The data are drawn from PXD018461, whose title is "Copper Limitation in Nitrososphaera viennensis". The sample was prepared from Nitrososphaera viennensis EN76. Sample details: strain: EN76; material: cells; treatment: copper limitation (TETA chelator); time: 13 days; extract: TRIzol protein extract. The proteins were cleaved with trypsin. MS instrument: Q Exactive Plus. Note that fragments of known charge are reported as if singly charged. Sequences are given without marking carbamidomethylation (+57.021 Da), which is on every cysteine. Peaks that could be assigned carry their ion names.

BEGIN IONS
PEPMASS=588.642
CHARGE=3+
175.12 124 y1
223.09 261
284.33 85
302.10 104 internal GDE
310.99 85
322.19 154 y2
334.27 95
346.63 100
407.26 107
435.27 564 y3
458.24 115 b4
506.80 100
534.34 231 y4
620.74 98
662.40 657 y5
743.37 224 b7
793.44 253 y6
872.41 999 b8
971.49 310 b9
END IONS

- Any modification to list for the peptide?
  No, there is none to report.

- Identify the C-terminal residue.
  Arginine [R].

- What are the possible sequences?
  SRDVLGDEVMQVIFR
How sure: secure

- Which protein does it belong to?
  Uncharacterized protein (NVIE_026160, A0A060HV08), residues 20 to 34.